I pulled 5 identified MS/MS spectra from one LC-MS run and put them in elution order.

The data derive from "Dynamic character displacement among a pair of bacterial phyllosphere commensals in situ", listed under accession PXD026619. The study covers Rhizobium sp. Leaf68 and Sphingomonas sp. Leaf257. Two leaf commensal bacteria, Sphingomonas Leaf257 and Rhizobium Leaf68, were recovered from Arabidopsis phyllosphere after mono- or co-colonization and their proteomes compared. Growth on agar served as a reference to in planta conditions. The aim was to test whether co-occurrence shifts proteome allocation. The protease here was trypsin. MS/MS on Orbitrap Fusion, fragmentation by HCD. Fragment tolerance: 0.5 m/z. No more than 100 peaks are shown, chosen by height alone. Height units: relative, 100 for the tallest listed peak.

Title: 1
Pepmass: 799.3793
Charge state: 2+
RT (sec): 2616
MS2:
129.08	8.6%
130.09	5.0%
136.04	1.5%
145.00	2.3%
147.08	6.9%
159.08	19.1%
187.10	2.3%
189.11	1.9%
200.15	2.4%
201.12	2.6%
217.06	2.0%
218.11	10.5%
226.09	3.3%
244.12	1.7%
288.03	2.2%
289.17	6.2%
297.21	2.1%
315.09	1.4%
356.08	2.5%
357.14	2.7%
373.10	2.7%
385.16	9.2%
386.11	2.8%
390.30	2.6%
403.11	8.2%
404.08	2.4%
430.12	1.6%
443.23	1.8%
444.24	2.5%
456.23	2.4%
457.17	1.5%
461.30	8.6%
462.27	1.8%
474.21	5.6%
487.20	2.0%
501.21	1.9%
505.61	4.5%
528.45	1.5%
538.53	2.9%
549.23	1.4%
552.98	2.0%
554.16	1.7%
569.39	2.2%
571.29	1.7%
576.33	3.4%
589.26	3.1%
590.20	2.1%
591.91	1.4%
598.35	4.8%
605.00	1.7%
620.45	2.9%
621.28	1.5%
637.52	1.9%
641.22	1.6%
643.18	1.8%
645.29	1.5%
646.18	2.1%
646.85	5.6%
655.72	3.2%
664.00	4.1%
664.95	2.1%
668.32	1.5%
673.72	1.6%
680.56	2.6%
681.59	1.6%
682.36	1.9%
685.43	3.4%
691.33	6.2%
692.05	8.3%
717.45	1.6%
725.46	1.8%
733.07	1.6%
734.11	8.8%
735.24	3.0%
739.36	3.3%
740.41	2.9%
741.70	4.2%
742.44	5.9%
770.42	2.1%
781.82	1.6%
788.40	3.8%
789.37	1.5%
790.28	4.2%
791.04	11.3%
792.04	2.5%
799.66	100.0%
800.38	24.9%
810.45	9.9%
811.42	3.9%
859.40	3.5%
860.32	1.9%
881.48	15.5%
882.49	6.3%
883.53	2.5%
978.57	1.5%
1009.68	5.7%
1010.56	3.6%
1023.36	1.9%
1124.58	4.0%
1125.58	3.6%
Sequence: DTWADKAAYDATAAK (0.99)
Mass error: +1.3 ppm
Observed mass: 1596.744 Da
Residues whose order the peaks leave open: D1-T2
Assigned peaks: 159.08 imm(W), 881.48 y9, 218.11 y2, 810.45 y8, 385.16 b3-H2O, 461.30 y5, 129.08 y1-H2O, 403.11 b3, 147.08 y1, 882.49 y9 M+1, 691.33 y13^2+, 289.17 y3, 1009.68 y10, 474.21 b4, 598.35 y12^2+, 790.28 p-H2O^2+, 1124.58 y11, 811.42 y8 M+1, 788.40 b7, 1010.56 y10 M+1, 859.40 b8, 576.33 y6, 739.36 y7, 589.26 b5, 386.11 b3-H2O M+1, 390.30 y4, 201.12 y2-NH3, 444.24 y5-NH3, 200.15 y2-H2O, 404.08 b3 M+1, 456.23 b4-H2O, 770.42 b7-H2O, 217.06 b2, 860.32 b8 M+1, 189.11 a2, 462.27 y5 M+1, 443.23 y5-H2O, 571.29 b5-H2O, 789.37 b7 M+1, 136.04 imm(Y)

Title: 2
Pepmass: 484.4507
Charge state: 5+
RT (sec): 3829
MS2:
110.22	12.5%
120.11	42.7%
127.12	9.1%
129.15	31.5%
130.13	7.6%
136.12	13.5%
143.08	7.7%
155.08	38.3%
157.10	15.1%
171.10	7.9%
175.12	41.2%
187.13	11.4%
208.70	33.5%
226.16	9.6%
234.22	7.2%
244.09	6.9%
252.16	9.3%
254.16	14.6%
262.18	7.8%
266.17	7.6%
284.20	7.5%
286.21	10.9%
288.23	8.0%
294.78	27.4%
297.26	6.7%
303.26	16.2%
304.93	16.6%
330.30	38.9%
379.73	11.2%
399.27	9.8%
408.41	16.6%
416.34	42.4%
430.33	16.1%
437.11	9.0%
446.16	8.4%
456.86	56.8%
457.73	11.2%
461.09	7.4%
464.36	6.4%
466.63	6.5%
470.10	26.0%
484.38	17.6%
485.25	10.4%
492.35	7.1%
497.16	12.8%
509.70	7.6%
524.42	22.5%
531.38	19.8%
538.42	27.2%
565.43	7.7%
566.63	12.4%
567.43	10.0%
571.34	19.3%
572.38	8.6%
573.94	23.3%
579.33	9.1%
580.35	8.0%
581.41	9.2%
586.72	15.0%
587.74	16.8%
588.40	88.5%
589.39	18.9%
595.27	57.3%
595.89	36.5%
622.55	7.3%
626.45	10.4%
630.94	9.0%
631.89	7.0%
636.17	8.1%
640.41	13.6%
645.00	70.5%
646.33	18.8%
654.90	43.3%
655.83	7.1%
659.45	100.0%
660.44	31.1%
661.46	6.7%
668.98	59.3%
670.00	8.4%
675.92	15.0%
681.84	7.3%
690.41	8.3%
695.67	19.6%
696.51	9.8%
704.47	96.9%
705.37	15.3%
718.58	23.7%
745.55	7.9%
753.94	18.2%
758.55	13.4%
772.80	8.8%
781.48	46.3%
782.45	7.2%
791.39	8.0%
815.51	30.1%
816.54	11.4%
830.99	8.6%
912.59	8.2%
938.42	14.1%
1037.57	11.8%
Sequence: VGYRWNNFHNFAPGVAGDLKR (0.99)
Mass error: +1.2 ppm
Observed mass: 2417.217 Da
Residues whose order the peaks leave open: V1-G2, Y3-F8, H9-N10
Assigned peaks: 659.45 y6, 588.40 y5, 645.00 b10^2+, 456.86 y9^2+, 120.11 imm(F), 416.34 y3, 175.12 y1, 330.30 y6^2+, 208.70 y3^2+, 129.15 a2, 660.44 y6 M+1, 815.51 y8, 294.78 y5^2+, 718.58 b11^2+, 531.38 y4, 571.34 y5-NH3, 589.39 y5 M+1, 753.94 b12^2+, 408.41 y8^2+, 303.26 y2, 157.10 b2, 136.12 imm(Y), 758.55 y7, 110.22 imm(H), 1037.57 b8, 816.54 y8 M+1, 379.73 y7^2+ or b6-H2O^2+, 286.21 y2-NH3, 399.27 y3-NH3, 830.99 b14^2+, 572.38 y5-NH3 M+1, 912.59 y9, 266.17 y4^2+, 492.35 y10^2+

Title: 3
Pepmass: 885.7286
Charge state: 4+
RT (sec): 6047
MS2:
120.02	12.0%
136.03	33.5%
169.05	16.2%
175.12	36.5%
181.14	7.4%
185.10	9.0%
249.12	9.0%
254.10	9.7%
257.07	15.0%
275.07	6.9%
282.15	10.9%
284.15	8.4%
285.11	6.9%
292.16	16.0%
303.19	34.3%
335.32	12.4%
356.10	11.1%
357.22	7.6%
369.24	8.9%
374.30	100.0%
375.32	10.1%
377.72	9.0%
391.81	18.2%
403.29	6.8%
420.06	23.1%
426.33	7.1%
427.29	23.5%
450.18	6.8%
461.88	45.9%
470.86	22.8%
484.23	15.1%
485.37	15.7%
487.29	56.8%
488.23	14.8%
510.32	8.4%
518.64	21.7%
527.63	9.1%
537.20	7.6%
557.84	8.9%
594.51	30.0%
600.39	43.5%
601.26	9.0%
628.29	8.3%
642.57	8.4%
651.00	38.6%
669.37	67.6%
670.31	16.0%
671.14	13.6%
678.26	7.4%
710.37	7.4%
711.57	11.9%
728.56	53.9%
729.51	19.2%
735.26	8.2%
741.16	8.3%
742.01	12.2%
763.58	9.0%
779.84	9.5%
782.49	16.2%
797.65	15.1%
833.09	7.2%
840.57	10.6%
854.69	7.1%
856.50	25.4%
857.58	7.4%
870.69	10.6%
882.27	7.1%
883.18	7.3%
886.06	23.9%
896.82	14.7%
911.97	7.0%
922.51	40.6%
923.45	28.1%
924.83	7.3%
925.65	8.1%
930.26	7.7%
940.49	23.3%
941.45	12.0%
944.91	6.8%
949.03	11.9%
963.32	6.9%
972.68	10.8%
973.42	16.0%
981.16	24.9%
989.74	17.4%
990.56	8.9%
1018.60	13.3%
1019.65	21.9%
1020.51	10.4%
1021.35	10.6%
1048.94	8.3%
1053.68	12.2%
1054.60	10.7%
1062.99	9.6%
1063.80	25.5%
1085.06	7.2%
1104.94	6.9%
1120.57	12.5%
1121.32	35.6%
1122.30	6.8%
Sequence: RLVDGQIASIPAFRGPNGQFDPALYQQLLAQR (0.99)
Mass error: +1.6 ppm
Observed mass: 3538.885 Da
Residues whose order the peaks leave open: R1-V3, G5-Q6, P11-G18, P22-L24
Assigned peaks: 374.30 y3, 669.37 b6, 487.29 y4, 728.56 y6, 600.39 y5, 922.51 b9-H2O or y16-H2O^2+, 651.00 y11^2+, 175.12 y1, 303.19 y2, 136.03 imm(Y), 856.50 y7, 427.29 b8^2+, 940.49 b9, 470.86 b9^2+, 1019.65 y8, 729.51 y6 M+1, 391.81 b7^2+, 989.74 b19^2+, 782.49 b7, 670.31 b6 M+1, 484.23 b4, 488.23 y4 M+1, 896.82 y24^3+ or b17^2+, 1120.57 b21^2+, 335.32 b6^2+, 1053.68 b10, 120.02 imm(F), 941.45 b9 M+1, 1020.51 y8 M+1, 375.32 y3 M+1, 1062.99 b20^2+, 185.10 b3^2+, 601.26 y5 M+1, 369.24 b3, 510.32 y8^2+, 925.65 b18^2+, 857.58 y7 M+1, 710.37 y6-H2O

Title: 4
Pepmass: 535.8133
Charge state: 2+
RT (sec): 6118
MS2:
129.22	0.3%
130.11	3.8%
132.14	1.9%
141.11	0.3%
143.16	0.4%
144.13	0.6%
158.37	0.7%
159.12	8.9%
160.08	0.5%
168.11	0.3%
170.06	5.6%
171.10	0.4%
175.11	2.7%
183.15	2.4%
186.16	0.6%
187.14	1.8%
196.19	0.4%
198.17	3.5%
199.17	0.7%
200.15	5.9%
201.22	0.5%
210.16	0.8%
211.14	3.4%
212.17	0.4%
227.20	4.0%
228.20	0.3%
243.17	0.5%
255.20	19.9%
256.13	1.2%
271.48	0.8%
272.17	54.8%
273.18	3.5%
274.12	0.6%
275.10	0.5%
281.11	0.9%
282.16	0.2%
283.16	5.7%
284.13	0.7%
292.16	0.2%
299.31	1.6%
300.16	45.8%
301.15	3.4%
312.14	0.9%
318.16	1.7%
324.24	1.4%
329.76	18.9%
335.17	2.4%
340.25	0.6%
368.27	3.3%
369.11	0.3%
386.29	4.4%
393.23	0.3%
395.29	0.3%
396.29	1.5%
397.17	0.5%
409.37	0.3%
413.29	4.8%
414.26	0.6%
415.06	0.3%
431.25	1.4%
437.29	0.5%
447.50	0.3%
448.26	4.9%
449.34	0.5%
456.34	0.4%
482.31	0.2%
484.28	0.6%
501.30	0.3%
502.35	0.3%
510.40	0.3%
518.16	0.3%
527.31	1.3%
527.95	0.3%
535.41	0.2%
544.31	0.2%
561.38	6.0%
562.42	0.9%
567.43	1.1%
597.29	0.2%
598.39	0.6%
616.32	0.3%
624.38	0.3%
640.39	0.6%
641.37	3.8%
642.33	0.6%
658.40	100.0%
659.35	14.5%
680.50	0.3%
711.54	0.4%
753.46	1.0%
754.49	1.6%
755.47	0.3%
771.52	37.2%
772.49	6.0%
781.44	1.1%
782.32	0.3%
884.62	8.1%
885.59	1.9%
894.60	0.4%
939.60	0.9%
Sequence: WLLPLIC[Carbamidomethyl]R (0.99)
Mass error: +1.3 ppm
Observed mass: 1069.612 Da
Residues whose order the peaks leave open: none
Assigned peaks: 658.40 y5, 272.17 a2, 300.16 b2, 771.52 y6, 329.76 y5^2+, 659.35 y5 M+1, 884.62 y7, 772.49 y6 M+1, 561.38 y4, 283.16 b2-NH3, 448.26 y3, 413.29 b3, 386.29 y6^2+, 641.37 y5-NH3, 175.11 y1, 335.17 y2, 885.59 y7 M+1, 562.42 y4 M+1, 642.33 y5-NH3 M+1, 414.26 b3 M+1, 449.34 y3 M+1

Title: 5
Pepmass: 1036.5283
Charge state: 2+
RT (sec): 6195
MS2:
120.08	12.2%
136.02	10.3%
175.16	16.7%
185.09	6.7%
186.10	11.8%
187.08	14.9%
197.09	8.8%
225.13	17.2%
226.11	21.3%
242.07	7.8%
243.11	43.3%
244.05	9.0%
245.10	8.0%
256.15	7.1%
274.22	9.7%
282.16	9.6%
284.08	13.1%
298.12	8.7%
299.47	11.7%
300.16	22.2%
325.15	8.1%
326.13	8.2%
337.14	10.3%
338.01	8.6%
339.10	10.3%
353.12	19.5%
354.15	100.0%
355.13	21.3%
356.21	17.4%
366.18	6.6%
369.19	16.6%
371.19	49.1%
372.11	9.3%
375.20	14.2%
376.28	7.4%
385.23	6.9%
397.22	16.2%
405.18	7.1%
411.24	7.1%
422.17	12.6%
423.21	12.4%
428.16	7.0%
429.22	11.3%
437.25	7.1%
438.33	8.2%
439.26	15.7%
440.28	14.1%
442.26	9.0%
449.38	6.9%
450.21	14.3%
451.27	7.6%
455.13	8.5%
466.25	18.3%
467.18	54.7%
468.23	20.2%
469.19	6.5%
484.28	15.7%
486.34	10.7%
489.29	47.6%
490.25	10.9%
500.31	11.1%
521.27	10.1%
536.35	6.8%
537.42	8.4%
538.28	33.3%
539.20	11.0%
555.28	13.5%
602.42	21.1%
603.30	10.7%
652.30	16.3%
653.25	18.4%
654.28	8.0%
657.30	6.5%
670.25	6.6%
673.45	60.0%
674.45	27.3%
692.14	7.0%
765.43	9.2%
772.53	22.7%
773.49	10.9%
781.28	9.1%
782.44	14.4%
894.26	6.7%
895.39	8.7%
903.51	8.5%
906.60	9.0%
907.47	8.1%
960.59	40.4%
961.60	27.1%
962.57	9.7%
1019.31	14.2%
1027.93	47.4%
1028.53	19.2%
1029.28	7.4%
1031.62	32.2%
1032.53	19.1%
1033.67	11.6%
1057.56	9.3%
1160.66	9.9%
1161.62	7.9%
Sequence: QNQLADEIEAGMVAINTVR (0.99)
Mass error: +2.5 ppm
Observed mass: 2071.042 Da
Residues whose order the peaks leave open: Q1-N2, E7-I8
Assigned peaks: 354.15 b3-NH3, 673.45 y6, 467.18 b4-NH3, 371.19 b3, 489.29 y4, 1027.93 p-H2O^2+, 243.11 b2, 960.59 y9, 538.28 b5-NH3, 1031.62 y10, 674.45 y6 M+1, 961.60 y9 M+1, 772.53 y7, 226.11 b2-NH3, 355.13 b3-NH3 M+1, 602.42 y5, 468.23 b4-NH3 M+1, 353.12 b3-H2O, 1032.53 y10 M+1, 653.25 b6-NH3, 466.25 b4-H2O, 225.13 b2-H2O, 175.16 y1, 652.30 b6-H2O, 484.28 b4, 782.44 b7-NH3, 375.20 y3, 555.28 b5, 539.20 b5-NH3 M+1, 490.25 y4 M+1, 773.49 y7 M+1, 603.30 y5 M+1, 1160.66 y11, 274.22 y2, 372.11 b3 M+1, 895.39 b8-NH3, 903.51 y8, 537.42 b5-H2O, 654.28 b6-NH3 M+1, 1161.62 y11 M+1, 256.15 y2-H2O, 670.25 b6